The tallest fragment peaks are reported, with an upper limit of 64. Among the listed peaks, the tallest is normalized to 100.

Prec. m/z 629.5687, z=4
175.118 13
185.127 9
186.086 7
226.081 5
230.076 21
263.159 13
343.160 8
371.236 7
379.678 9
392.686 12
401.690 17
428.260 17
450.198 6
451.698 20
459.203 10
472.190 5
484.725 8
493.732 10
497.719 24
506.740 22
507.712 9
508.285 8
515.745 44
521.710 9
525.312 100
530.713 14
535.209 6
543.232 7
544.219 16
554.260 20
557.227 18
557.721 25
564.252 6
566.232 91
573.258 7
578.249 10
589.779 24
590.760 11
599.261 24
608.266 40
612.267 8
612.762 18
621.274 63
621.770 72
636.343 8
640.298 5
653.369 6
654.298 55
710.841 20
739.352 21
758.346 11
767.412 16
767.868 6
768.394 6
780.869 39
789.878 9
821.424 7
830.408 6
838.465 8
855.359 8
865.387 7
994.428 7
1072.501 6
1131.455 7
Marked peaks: y(1) +R (175.118) | y(3) +PV (371.236) | y(4) +G (428.260) | y(5) +P (525.312) | y(5)^2 (263.159) | y(6) +Q (653.369) | y(7) +N (767.412) | b(7) (865.387) | b(8) +E (994.428) | b(8)^2 (497.719) | b(9)^2 +L (554.260) | b(10)^2 +A (589.779) | b(11)^2 +E (654.298) | b(12)^2 +L (710.841) | b(13)^2 +G (739.352) | b(14)^2 +T (789.878) | y(5)-NH3 (508.285) | y(6)-NH3 (636.343) | y(8)-NH3 (821.424) | b(2)-H2O (226.081) | b(14)-H2O^2 (780.869) | b(15)-H2O^2 (830.408)
Likeliest peptide: NEAERQHELAELGTVANQPGPVR 99%
Chemical formula: C105H171N35O37
Intensity explained: 37%
Bonds covered: 14 of 22
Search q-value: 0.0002
Protein's organism: Nitrospira moscoviensis
Precursor neutral mass: 2514.246 Da
Residues whose order the peaks leave open: N1-H7, V15-A16, P21-V22

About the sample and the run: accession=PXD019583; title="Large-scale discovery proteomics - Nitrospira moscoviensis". The sample material stems from Nitrospira moscoviensis. Sample conditions: run type: fraction series; strain: M-1; genome: NZ_CP011801.1; material: cells; medium: NOB mineral salts medium with nitrite; setting: membrane bioreactor, steady state; extract: soluble protein fraction, high pH reversed-phase fractionated; fraction: high pH fraction 3. Protease used: trypsin. Mass spectrometer used: Q Exactive.